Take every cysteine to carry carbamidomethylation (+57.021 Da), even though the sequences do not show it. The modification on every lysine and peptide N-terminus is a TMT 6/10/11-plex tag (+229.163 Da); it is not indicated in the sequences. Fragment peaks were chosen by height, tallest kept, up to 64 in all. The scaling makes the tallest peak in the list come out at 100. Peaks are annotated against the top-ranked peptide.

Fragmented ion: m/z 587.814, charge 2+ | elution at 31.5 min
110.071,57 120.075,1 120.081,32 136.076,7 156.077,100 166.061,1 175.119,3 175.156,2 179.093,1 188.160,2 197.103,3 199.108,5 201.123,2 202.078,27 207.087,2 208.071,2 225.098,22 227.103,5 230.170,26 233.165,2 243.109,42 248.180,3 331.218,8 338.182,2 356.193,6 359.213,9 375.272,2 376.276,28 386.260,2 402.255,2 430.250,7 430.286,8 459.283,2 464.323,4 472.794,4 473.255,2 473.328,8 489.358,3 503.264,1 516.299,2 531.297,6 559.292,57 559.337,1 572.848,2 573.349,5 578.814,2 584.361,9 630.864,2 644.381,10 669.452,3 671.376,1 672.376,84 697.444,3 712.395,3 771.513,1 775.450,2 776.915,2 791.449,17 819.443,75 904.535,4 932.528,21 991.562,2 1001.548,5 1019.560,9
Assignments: 110.071 = imm(H), 120.081 = imm(F), 156.077 = y1+, 201.123 = internal-LS, 225.098 = y2-H2O+, 230.170 = cleaved tag, 243.109 = y2+, 331.218 = a1+, 338.182 = y3-H2O+, 356.193 = y3+, 359.213 = b1+, 402.255 = a2+, 430.250 = b2+, 503.264 = y4+, 531.297 = a3+, 559.292 = b3+, 578.814 = p-H2O++, 644.381 = a4+, 672.376 = b4+, 791.449 = a5+, 819.443 = b5+, 904.535 = a6+, 932.528 = b6+, 991.562 = a7+, 1001.548 = b7-H2O+, 1019.560 = b7+
Best hit: EAELFLSH
Est. probability: 90%
Modifications: only the fixed ones
Chemical formula: C51[13C]4H84N11[15N]O16
Explained intensity: 79%
Cleavages seen: 7 of 7
Neutral mass: 1173.613 Da
Specificity: one end was not made by the enzyme
Order not shown by the fragments: none

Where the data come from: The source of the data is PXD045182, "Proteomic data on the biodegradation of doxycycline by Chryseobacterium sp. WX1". The sample derives from Chryseobacterium sp. P567. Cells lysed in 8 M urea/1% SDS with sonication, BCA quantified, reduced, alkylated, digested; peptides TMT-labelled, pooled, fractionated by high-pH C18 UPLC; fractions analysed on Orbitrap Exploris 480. Conditions of this sample: strain: WX1; material: cells; time: 24 h; medium: doxycycline degradation medium. Proteolytic enzyme: trypsin. Setup: Orbitrap Exploris 480, HCD.